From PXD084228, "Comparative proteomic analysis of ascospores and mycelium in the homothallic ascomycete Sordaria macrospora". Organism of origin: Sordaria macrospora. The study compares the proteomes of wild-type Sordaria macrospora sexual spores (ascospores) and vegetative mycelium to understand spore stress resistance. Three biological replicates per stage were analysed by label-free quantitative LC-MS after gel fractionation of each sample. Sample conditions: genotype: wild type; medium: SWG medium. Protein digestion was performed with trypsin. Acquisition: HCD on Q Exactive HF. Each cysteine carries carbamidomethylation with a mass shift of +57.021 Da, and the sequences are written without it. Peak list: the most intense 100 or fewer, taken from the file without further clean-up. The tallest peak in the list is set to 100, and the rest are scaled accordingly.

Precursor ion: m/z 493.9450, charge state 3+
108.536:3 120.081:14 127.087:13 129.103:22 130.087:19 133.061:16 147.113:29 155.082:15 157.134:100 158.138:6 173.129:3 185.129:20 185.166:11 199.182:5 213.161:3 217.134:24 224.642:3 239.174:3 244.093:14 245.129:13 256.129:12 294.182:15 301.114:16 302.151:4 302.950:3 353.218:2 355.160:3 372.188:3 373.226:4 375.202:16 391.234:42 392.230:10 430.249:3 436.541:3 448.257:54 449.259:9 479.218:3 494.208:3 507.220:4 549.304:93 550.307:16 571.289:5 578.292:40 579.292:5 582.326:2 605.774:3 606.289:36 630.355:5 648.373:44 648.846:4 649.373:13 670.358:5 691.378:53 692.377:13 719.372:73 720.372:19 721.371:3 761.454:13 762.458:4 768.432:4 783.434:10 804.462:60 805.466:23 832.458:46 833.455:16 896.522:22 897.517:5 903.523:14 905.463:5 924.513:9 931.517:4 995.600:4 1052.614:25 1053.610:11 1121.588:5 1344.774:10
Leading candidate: ALDQGVLLVTGPFK with a sodium ion in place of a proton (+21.982 Da) (unlocalised)
How sure: 90%
Close rivals: nothing close
Fragment ions: 157.134 is a2+, 549.304 is y5+, 719.372 is b7+, 804.462 is a8+, 448.257 is y4+, 691.378 is a7+, 832.458 is b8+, 648.373 is y6+, 391.234 is y3+, 578.292 is a6+, 606.289 is b6+, 147.113 is y1+, 217.134 is int. PF-CO, 805.466 is a8+ M+1, 129.103 is y1-H2O+, 185.129 is b2+, 130.087 is y1-NH3+, 720.372 is b7+ M+1, 833.455 is b8+ M+1, 550.307 is y5+ M+1, 294.182 is y2+, 155.082 is int. GP, 120.081 is imm. F, 649.373 is y6+ M+1, 127.087 is int. GP-CO, 761.454 is y7+, 692.377 is a7+ M+1, 245.129 is int. PF, 256.129 is int. TGP, 185.166 is int. VL-CO, 449.259 is y4+ M+1, 158.138 is a2+ M+1, 579.292 is a6+ M+1, 630.355 is y6-H2O+, 373.226 is y3-H2O+, 507.220 is b5+, 762.458 is y7+ M+1, 302.151 is int. GPF, 931.517 is b9+, 213.161 is int. VL, 430.249 is y4-H2O+, 721.371 is b7+ M+2